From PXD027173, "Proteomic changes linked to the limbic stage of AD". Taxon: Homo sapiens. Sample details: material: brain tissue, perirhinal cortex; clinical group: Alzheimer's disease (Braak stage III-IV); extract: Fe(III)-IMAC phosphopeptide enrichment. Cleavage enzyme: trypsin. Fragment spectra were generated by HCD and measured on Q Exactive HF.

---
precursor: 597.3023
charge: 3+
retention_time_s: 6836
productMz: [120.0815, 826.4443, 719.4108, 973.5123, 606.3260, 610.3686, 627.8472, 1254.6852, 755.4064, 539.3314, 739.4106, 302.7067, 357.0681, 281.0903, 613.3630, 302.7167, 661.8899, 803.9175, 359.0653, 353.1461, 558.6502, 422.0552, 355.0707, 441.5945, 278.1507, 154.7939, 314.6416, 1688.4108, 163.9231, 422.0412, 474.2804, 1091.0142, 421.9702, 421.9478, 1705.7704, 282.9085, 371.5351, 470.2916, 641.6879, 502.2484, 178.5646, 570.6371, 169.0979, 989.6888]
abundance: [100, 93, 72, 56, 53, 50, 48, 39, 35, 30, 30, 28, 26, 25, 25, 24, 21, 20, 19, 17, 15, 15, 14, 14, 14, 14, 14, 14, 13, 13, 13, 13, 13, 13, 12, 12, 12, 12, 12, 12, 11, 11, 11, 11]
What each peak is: 120.0815 -> Imm-F, 169.0979 -> int. PA, 281.0903 -> b2, 539.3314 -> y5, 606.3260 -> b7-H3PO4, 610.3686 -> y6, 627.8472 -> y12²⁺, 719.4108 -> b8-H3PO4, 739.4106 -> y7, 755.4064 -> y15²⁺, 826.4443 -> y8, 973.5123 -> y9, 1254.6852 -> y12
Match: LS(+79.97)PGTPALFSEAAAHLK (0.99)
PTMs: phosphorylation on S2
Theoretical neutral mass: 1788.8812 Da
Error: +2.2 ppm
Explained intensity: 57%
Organism: Homo sapiens